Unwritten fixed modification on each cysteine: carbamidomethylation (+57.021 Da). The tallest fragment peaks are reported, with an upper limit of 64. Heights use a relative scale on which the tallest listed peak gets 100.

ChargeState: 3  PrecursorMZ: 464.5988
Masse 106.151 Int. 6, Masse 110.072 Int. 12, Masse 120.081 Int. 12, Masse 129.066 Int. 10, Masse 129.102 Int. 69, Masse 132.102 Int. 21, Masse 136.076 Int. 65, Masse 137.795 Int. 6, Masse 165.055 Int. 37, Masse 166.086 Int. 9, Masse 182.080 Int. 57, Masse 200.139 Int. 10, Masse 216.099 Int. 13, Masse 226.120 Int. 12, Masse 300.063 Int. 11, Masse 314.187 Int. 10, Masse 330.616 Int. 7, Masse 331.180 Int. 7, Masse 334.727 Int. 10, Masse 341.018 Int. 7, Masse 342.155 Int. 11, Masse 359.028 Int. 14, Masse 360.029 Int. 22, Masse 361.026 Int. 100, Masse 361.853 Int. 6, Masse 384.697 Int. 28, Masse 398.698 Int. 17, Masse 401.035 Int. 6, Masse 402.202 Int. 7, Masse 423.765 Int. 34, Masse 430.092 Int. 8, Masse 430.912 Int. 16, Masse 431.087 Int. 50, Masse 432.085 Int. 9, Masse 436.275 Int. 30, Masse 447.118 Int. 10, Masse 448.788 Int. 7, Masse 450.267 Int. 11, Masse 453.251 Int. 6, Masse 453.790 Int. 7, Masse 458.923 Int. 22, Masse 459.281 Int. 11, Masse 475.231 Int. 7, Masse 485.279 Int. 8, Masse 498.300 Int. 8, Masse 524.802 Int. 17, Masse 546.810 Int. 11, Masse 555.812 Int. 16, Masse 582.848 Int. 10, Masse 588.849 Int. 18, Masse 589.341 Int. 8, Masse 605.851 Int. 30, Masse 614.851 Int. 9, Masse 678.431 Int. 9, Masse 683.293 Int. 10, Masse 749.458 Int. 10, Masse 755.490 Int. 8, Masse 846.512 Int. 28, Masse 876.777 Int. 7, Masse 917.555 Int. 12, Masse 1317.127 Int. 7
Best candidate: TNKMAPALRKVY
How sure: 99%
Chemical formula: C62H106N18O16S; Calculated mass: 1390.7755 Da; Precursor error: -0.7 ppm; Share of listed intensity explained: 32%; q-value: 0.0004; Protein: NADH dehydrogenase [ubiquinone] iron-sulfur protein 7, mitochondrial (NDUFS7, O75251); Location: 127-138; Taxon: Homo sapiens; Residues whose order the peaks leave open: T1-N2, L8-V11
Fragment matches: 136.076 immonium Y, 182.080 y1, 216.099 b2, 331.180 int. KMA, 423.765 y7^2+, 458.923 precursor-NH3^3+, 459.281 y8^2+, 475.231 b4, 524.802 y9^2+, 588.849 y10^2+, 605.851 b11^2+, 678.431 y5, 749.458 y6, 846.512 y7, 917.555 y8

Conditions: The sample under study is from Homo sapiens. Digestion: chymotrypsin. Acquisition: HCD on Q Exactive Plus.